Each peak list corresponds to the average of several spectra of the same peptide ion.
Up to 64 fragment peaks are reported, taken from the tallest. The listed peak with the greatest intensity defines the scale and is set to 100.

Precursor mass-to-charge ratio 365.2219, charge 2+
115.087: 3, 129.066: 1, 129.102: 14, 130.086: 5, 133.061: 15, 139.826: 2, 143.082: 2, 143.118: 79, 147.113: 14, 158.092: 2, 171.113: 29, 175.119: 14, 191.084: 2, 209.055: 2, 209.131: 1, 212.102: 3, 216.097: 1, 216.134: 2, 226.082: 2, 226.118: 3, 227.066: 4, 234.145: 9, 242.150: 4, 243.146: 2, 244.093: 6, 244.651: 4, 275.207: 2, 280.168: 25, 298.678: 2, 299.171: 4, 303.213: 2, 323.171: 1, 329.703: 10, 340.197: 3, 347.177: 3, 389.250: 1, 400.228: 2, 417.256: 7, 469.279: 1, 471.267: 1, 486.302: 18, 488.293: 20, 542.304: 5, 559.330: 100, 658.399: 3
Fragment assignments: 559.33 y5; 143.12 a2; 171.11 b2; 280.17 y5^2+; 488.29 y4; 175.12 y1; 329.70 y6^2+; 417.26 y3; 542.30 y5-17; 242.15 b3; 244.65 y4^2+; 658.40 y6; 115.09 int AA-28; 158.09 y1-17; 243.15 int NK; 303.21 y2; 143.08 int AA; 400.23 y3-17; 471.27 y4-17
Possible sequences:
1. AVAANKR, probability 0.99
Mods: none; Elemental formula: C30H56N12O9; Calculated monoisotopic mass: 728.4293 Da; Matched intensity: 72%; Bond coverage: 6 of 6; From protein: Stringent starvation protein A (sspA, P0ACA3); Protein's organism: Escherichia coli

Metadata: Sample organism: Escherichia coli. The fragments were produced by HCD.